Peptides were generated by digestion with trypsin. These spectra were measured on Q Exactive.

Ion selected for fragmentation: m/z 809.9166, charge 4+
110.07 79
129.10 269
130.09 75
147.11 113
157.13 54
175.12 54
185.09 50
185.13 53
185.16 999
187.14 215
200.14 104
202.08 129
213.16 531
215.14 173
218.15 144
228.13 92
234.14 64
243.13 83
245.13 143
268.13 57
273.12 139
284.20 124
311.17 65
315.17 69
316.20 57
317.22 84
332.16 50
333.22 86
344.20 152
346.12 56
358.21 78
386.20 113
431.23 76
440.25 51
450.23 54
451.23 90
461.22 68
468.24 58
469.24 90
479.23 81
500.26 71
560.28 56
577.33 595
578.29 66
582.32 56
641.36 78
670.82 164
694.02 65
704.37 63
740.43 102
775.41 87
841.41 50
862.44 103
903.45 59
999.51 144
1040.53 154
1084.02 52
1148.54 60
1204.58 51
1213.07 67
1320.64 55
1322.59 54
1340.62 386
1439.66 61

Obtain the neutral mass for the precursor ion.
3235.637 Da, where the mass equals 4 times (m/z − 1.00728).

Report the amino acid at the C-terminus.
It is lysine (K).

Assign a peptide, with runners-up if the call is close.
- VIASNLTLEESPSTINKVPEDHSASGGWVAK (prob. 0.99)

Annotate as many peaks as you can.
110.07 H immonium, 129.10 y_1-H2O+, 130.09 y_1-NH3+, 147.11 y_1+, 157.13 internal IA-CO, 185.09 internal SP, 185.13 internal IA, 185.16 a_2+, 187.14 internal LT-CO, 200.14 y_2-H2O+, 202.08 internal SN, 213.16 b_2+, 215.14 internal LT, 218.15 y_2+, 228.13 internal NL, 243.13 internal LE, 273.12 internal ASN, 284.20 b_3+, 315.17 internal SNL, 317.22 y_3+, 346.12 internal EES, 386.20 internal IASN, 468.24 b_5-NH3+, 500.26 y_10++, 641.36 internal PSTINK, 670.82 y_13++, 694.02 y_20+++, 704.37 y_7+, 775.41 y_8+, 841.41 y_16++, 862.44 y_9+, 999.51 y_10+, 1040.53 y_20++, 1204.58 y_23-NH3++, 1213.07 y_23++, 1322.59 y_13-H2O+, 1340.62 y_13+

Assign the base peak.
m/z 185.16 is labelled a_2+, which refers to the first 2 residues (VI), charge 1+, minus CO.

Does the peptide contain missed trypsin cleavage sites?
1; cleavage was missed after K17.